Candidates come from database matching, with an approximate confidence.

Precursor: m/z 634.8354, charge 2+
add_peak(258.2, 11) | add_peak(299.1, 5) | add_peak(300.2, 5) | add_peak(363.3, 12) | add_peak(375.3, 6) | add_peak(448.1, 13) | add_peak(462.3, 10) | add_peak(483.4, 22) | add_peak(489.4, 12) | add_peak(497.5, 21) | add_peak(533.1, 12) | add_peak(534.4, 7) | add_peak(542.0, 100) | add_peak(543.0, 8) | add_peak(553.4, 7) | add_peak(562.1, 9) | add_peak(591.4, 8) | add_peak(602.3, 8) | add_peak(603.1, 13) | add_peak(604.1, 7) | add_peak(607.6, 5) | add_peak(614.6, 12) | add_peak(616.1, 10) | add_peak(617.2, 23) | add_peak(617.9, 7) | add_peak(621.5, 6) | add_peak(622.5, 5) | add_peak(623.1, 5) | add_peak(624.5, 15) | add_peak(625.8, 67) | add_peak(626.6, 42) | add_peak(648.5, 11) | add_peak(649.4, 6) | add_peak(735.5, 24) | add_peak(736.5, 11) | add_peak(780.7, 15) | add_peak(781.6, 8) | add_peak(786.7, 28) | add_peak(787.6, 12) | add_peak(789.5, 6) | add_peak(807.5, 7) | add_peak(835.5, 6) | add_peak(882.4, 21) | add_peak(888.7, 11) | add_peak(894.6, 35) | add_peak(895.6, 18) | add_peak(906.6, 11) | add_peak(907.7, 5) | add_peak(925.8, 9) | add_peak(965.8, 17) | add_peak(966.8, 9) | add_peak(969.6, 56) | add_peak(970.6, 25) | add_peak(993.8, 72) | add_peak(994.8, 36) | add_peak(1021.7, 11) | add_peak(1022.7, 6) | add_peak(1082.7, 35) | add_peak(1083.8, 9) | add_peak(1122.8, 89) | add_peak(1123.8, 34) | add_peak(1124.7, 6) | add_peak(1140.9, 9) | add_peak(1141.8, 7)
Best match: YYRPTVNVEK
Chance of being right: 98%
Modifications: none; Molecular formula: C58H89N15O17; Calculated monoisotopic mass: 1267.6561 Da; Error: +0.1 ppm; Explained intensity: 43%; Bonds covered: 5 of 9; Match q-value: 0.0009; Order taken from the database: Y1-R3, P4-V6
Fragment assignments:
375.3	y3
448.1	b7(2+)
483.4	b3
489.4	y4
497.5	b8(2+)
562.1	b9(2+)
625.8	prec-H2O(2+)
780.7	b6
781.6	b6 13C
786.7	y7
787.6	y7 13C
894.6	b7
895.6	b7 13C
993.8	b8
994.8	b8 13C
1122.8	b9
1123.8	b9 13C

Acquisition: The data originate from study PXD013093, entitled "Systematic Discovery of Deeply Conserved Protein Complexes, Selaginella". Sample from Selaginella moellendorffii. The protease here was trypsin. Data acquired on Orbitrap Fusion Lumos. Fragment masses are of low resolution, good to about 0.5 m/z.